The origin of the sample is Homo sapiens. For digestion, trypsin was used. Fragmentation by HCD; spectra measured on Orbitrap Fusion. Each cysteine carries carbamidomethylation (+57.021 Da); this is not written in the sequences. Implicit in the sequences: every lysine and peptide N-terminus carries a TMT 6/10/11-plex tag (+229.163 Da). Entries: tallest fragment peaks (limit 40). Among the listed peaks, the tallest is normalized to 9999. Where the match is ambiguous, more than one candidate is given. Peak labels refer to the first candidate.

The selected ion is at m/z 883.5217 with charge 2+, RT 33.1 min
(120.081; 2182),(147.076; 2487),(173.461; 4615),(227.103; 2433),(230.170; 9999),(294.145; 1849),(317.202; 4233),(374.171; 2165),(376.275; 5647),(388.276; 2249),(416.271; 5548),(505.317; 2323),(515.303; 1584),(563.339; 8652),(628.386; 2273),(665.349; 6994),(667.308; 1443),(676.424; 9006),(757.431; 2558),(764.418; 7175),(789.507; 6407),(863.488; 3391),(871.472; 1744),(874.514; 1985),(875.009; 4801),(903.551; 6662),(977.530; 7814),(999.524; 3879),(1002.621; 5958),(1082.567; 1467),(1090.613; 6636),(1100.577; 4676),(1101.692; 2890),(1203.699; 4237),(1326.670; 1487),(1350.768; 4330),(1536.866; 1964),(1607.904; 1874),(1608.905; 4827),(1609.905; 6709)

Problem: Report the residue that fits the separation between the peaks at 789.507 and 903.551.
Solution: A gap of 114.044 fits asparagine (N), residue mass 114.043.

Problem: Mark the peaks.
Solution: 376.275 y1; 505.317 y2; 665.349 y3; 764.418 y4; 863.488 y5; 977.530 y6; 1090.613 y7; 1203.699 y8; 1350.768 y9; 317.202 b1; 416.271 b2; 563.339 b3; 676.424 b4; 789.507 b5; 903.551 b6; 1002.621 b7; 1101.692 b8; 388.276 a2; 874.514 precursor-H2O 2+; 875.009 precursor-NH3 2+; 120.081 immonium F; 230.170 tag ion

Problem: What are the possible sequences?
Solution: SVFLLNVVCEK [secure, 99%]